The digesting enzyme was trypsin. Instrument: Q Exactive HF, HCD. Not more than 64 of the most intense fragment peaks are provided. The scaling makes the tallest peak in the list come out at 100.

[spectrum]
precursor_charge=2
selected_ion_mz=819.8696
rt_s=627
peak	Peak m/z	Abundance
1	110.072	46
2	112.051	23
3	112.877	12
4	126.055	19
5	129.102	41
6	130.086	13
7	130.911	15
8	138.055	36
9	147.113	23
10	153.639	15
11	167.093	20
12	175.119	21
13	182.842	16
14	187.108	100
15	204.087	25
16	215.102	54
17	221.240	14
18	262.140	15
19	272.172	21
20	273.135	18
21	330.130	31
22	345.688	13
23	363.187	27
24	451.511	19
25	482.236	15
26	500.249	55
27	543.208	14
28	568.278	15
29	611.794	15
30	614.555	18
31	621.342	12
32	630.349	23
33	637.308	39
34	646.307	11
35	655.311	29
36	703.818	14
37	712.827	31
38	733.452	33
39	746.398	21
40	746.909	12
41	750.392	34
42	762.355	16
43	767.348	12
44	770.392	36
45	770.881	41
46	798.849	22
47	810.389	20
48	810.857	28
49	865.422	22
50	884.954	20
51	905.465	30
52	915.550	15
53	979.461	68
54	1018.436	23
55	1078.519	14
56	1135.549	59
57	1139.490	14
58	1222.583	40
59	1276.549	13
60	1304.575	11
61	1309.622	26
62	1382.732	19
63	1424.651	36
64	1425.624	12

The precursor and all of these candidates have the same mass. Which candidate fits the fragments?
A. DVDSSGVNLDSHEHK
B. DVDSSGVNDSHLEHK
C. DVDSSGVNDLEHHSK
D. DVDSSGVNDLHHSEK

(D)
Matched b and y ions stand at 16 for A, 16 for B, 17 for C and 21 for D.

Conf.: near certain, 99%
What each peak is: 110.072 [imm(H)] | 129.102 [y1-H2O] | 130.086 [y1-NH3] | 147.113 [y1] | 187.108 [a2] | 215.102 [b2] | 330.130 [b3] | 363.187 [y3] | 482.236 [y4-H2O] | 500.249 [y4] | 543.208 [b6-H2O] | 568.278 [y10 2+] | 611.794 [y11 2+] | 637.308 [y5] | 646.307 [y12-H2O 2+] | 655.311 [y12 2+] | 703.818 [y13-H2O 2+] | 712.827 [y13 2+] | 750.392 [y6] | 762.355 [y14 2+] | 810.857 [precursor-H2O 2+] | 865.422 [y7] | 979.461 [y8] | 1078.519 [y9] | 1135.549 [y10] | 1139.490 [b11] | 1222.583 [y11] | 1276.549 [b12] | 1309.622 [y12] | 1424.651 [y13]